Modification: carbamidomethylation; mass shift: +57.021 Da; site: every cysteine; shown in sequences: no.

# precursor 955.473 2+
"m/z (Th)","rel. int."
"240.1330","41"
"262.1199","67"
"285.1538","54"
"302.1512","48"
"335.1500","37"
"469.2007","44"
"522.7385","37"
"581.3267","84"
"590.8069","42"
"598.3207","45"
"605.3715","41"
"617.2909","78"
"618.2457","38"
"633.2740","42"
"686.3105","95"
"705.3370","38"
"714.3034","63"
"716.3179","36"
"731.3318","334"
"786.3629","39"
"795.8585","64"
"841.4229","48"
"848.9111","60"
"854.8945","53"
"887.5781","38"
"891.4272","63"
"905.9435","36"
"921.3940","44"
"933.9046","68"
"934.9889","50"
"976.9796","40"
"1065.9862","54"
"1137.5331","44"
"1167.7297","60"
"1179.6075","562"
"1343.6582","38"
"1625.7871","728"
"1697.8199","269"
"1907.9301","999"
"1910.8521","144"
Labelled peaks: 581.3267 (y5); 1179.6075 (y10); 1625.7871 (y14); 848.9111 (y15^2+); 905.9435 (y16^2+); 285.1538 (b3); 731.3318 (b7); 714.3034 (b7-NH3); 686.3105 (internal-PEICVS)
Best match: VNAPEGYPEICVSYLAK
Certainty: 0.90
Next best: nothing close
Modifications: only the fixed ones
Explained intensity: 42%
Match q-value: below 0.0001
Precursor neutral mass: 1908.931 Da

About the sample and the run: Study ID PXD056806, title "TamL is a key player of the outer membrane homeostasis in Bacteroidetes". Material from Flavobacterium johnsoniae was analysed. Experimental condition: medium: CYE medium. Digest: trypsin. The measurements were made on timsTOF Pro.